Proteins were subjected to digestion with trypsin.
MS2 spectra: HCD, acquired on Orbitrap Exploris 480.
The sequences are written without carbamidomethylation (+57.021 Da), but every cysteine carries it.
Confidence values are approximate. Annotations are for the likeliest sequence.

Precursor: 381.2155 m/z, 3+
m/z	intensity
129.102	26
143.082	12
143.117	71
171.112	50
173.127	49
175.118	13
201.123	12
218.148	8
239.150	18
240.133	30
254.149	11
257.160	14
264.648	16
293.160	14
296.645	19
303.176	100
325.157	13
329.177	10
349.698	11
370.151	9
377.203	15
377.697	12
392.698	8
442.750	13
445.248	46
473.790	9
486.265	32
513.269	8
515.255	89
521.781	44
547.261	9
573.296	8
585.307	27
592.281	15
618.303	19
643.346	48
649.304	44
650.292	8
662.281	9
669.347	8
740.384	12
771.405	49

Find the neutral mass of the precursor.
Subtract 1.00728 from the m/z and multiply the result by 3: 1140.625 Da.

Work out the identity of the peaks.
y1 at 175.118; y2 at 303.176; y4 at 515.255; y5 at 643.346; y6 at 771.405; y7++ at 442.750; y8++ at 486.265; y9++ at 521.781; b2 at 171.112; y6-H2O++ at 377.203; y6-NH3++ at 377.697; y9-NH3++ at 513.269; b3-H2O at 240.133; a2 at 143.117; internal SI-CO at 173.127; internal SI at 201.123; internal QK at 257.160; internal SIQ at 329.177

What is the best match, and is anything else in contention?
VASIQKPDQR (secure)

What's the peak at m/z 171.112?
Assignment for m/z 171.112: b2, i.e. the first 2 residues (VA), charge 1+.

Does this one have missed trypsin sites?
None present.

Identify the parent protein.
SH3 domain-containing protein (cdap-2, Q6A573), residues 362 to 371.

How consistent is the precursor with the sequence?
The m/z should be 381.2157 in theory, so the error is -0.4 ppm.